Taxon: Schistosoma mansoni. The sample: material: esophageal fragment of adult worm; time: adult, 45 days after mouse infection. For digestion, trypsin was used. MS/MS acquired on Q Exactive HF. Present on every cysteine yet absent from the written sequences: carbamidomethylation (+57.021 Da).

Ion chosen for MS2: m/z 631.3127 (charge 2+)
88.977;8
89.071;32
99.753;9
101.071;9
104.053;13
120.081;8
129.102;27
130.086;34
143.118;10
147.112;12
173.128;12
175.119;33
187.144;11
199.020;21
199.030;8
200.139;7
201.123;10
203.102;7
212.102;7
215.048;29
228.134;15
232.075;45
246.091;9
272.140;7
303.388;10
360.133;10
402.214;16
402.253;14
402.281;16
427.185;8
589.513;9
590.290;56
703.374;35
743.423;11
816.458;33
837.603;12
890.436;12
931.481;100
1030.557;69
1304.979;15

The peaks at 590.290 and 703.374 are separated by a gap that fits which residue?
Observed 113.084, residue mass 113.084, matched to leucine or isoleucine (L/I).

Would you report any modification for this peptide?
No, there is none to report.

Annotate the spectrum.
{"175.119": "y1 +R", "590.290": "y5", "703.374": "y6 +L", "816.458": "y7 +L", "931.481": "y8 +D", "1030.557": "y9 +V", "232.075": "b2 +AC"}

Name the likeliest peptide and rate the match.
* ACVDLLANTER [99%]

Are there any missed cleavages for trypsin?
None were missed.

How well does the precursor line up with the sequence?
Theoretical m/z 631.3139; mass error -1.9 ppm.